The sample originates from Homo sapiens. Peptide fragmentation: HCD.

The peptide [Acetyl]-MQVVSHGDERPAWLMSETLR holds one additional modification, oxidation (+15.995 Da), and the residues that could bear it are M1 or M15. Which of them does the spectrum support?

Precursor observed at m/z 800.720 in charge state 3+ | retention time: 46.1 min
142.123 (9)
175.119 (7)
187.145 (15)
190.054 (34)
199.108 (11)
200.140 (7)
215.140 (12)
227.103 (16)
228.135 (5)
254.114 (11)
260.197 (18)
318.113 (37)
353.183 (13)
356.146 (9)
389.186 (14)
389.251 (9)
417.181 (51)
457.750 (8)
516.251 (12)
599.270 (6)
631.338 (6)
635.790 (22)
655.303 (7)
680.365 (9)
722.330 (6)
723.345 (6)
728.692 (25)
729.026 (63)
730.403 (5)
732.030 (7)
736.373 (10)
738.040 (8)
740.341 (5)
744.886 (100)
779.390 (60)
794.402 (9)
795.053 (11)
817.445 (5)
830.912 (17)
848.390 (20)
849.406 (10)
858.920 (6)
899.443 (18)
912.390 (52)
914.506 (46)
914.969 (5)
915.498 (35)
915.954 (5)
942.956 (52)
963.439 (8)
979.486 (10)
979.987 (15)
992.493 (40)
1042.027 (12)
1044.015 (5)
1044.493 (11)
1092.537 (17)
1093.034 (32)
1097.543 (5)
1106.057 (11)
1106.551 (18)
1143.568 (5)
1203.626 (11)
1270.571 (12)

y12^2 at 744.886, b8 at 912.390 and y16^2 at 942.956 can be matched with the modification on M1, but not with it on M15. The answer is M1, corresponding to [Acetyl]-M[Oxidation]QVVSHGDERPAWLMSETLR.

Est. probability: 99%
Ions assigned: 175.119 is y1, 187.145 is internal TL-28, 190.054 is b1, 200.140 is internal QV-28, 215.140 is internal TL, 228.135 is internal QV, 254.114 is b2-64, 318.113 is b2, 353.183 is b3-64, 389.186 is a3, 389.251 is y3, 417.181 is b3, 516.251 is b4, 599.270 is b10^2, 680.365 is y11^2, 722.330 is b6-18, 736.373 is y6, 740.341 is b6, 744.886 is y12^2, 779.390 is prec-64^3, 795.053 is prec-17^3, 830.912 is y14^2, 848.390 is b8-64, 899.443 is y15^2, 912.390 is b8, 942.956 is y16^2, 992.493 is y17^2, 1042.027 is y18^2, 1097.543 is y19-17^2, 1106.057 is y19^2, 1106.551 is y19^2 13C, 1203.626 is y10